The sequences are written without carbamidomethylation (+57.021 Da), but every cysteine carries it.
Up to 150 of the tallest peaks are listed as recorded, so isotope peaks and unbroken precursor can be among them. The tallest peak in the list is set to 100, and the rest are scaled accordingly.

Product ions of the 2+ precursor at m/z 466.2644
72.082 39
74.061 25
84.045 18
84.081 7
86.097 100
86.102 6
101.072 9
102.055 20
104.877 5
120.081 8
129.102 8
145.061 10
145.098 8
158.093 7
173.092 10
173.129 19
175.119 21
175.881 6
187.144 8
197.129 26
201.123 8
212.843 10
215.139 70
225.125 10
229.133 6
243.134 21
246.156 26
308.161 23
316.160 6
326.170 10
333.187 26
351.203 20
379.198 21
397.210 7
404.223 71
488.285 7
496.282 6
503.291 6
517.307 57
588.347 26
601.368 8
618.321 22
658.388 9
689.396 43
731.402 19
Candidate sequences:
1. ELTALAGTR [99%]
Modified residues: none
Error: +0.9 ppm
Bonds covered: 6 of 8
Observed mass: 930.514 Da
Annotation: immonium T (74.061), immonium E-H2O (84.045), immonium L/I (86.097), a1 (102.055), int(TA-CO) (145.098), y1-NH3 (158.093), int(TA) (173.092), y1 (175.119), a2 (215.139), b2-H2O (225.125), b2 (243.134), y3-NH3 (316.160), b3-H2O (326.170), y3 (333.187), b4-H2O (397.210), y4 (404.223), y5 (517.307), y6 (588.347), y7 (689.396)

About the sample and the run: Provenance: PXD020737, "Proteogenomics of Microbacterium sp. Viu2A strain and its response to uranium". Sample: Microbacterium sp. The sample: strain: Viu2A. Protein cleavage by trypsin. The experiment used Q Exactive HF as its mass spectrometer.